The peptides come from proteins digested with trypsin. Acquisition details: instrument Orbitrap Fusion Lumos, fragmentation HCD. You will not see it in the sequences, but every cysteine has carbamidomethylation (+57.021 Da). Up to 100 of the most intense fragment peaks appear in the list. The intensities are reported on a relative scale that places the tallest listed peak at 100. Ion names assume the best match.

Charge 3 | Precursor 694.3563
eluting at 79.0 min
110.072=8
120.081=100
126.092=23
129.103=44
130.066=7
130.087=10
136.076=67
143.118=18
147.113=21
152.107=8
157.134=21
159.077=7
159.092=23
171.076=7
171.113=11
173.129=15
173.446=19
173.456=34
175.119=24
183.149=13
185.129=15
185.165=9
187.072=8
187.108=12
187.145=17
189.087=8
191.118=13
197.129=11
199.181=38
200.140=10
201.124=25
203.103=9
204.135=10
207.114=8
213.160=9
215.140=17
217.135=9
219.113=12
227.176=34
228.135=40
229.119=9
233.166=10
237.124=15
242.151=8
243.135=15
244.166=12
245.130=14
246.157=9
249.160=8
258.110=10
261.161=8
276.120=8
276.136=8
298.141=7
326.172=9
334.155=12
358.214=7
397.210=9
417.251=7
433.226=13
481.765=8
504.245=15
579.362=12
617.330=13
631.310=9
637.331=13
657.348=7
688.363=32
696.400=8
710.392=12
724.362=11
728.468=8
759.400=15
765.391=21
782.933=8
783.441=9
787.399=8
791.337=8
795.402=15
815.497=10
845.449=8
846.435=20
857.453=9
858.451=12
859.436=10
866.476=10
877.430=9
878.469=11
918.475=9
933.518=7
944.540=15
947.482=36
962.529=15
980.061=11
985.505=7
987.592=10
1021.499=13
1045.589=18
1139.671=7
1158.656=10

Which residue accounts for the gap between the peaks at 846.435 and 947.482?
The peaks are 101.047 apart, matching threonine (T) with residue mass 101.048.

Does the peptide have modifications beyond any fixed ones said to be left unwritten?
No.

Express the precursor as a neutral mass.
The m/z less the proton mass (1.00728), all multiplied by 3, is 2080.047 Da.

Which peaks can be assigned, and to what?
* 175.119 = y1 +R
* 246.157 = y2 +A
* 504.245 = y4 +EE
* 617.330 = y5 +L
* 688.363 = y6 +A
* 759.400 = y7 +A
* 846.435 = y8 +S
* 947.482 = y9 +T
* 228.135 = b2 +LN
* 787.399 = b7
* 858.451 = b8 +A
* 1021.499 = b9 +Y
* 918.475 = y17-H2O²⁺
* 200.140 = a2
* 242.151 = internal-AVA
* 298.141 = internal-PEA
* 397.210 = internal-PEAV
* 631.310 = internal-PEAVAY
* 136.076 = imm Y

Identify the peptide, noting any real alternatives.
LNYPEAVAYITSAALEEAR
Reliability: 0.99
Also possible: none in contention

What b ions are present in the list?
b2, b7, b8 and b9.

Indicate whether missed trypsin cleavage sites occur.
Missed sites: 0.

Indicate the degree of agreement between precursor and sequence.
The computed m/z is 694.3565; the error is therefore -0.3 ppm.

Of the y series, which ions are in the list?
y1, y2, y4, y5, y6, y7, y8 and y9.